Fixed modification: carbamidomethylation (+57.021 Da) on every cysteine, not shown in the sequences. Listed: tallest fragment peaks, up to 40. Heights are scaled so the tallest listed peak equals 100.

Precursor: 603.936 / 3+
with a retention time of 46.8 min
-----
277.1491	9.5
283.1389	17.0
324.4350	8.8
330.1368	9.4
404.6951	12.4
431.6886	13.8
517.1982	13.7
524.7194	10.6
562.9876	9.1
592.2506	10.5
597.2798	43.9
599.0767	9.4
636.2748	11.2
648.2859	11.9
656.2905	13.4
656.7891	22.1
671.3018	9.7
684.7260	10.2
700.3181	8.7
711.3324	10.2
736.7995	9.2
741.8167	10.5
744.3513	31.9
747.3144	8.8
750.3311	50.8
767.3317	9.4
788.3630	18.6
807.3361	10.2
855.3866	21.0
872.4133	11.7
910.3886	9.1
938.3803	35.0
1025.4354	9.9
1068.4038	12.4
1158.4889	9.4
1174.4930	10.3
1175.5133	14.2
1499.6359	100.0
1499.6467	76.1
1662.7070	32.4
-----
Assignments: 283.1389 (a2); 524.7194 (b9-H2O²⁺); 597.2798 (y5); 636.2748 (b5); 656.2905 (y11²⁺); 741.8167 (y13-NH3²⁺); 744.3513 (y6); 807.3361 (b7); 855.3866 (y7-NH3); 872.4133 (y7); 910.3886 (a8); 938.3803 (b8); 1174.4930 (y10); 1499.6467 (y13); 1662.7070 (y14)
Matches: {"FYTSHNGMQFSTFDK": "very high, 99%"}
Modified residues: none; Formula: C82H112N20O25S; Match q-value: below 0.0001; From protein: Fibrinogen gamma chain (fgg, A0A8D0CT84)

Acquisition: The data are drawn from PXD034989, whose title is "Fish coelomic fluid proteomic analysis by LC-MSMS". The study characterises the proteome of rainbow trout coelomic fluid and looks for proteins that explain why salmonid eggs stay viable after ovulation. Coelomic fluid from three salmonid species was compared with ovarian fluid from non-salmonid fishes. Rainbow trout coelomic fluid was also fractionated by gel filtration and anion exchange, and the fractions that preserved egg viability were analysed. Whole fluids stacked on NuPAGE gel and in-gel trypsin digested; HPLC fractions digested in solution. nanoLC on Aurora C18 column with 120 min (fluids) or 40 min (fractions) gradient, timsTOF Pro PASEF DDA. Digestion was done with trypsin. The experiment used timsTOF Pro as its mass spectrometer.